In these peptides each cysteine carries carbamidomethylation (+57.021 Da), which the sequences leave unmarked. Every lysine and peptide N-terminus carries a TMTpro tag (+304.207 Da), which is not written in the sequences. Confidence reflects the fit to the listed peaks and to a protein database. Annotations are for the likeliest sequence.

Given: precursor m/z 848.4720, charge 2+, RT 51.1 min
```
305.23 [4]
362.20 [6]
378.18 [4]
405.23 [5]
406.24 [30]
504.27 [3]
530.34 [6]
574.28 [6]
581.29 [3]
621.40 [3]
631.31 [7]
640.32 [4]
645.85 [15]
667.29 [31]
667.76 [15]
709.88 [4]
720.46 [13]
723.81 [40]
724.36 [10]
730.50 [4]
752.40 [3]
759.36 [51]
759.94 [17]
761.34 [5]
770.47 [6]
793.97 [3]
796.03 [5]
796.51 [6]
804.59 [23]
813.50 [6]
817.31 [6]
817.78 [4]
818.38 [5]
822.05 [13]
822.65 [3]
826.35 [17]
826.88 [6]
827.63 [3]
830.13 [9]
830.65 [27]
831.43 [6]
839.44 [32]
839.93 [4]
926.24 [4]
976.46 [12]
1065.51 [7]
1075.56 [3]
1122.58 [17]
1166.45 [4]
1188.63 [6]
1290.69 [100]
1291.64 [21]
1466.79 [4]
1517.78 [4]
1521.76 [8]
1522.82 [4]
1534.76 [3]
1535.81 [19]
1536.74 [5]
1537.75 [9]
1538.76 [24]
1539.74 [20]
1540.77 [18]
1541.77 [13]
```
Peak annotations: 530.34 (y4) | 730.50 (y6 +AE) | 1065.51 (y9 +PHT) | 1122.58 (y10 +G) | 1290.69 (y12 +PA) | 645.85 (y12++) | 406.24 (b1 +T) | 574.28 (b3 +PA) | 631.31 (b4 +G) | 1166.45 (b9) | 1521.76 (b12 +LIE) | 813.50 (y7-H2O) | 378.18 (a1) | 839.44 (p-H2O++) | 1291.64 (y12 iso1) | 1522.82 (b12 iso1)
Match: TPAGPHTAELIER
Match probability: 99%
Also possible: n/a
Modified residues: only the fixed ones
Calculated monoisotopic mass: 1694.9276 Da
Precursor mass error: +1.1 ppm
Intensity explained: 35%
Cleavages seen: 6 of 12
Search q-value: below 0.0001
Protein match: 3-dehydroquinate synthase (aroB, A0A291Q465)
Species: Streptomyces formicae
Neutral mass: 1694.929 Da
Residues the ladder does not order: P2-A3, P5-T7, A8-E9, L10-E12

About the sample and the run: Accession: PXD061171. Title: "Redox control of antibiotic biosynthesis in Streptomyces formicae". Organism: Streptomyces formicae. Conditions of this sample: material: whole-cell biomass; medium: SFM agar; time: 5 days growth. Protein digestion was performed with trypsin. Fragmentation by CID; spectra measured on Orbitrap Eclipse. Fragment m/z values are accurate only to about 0.5.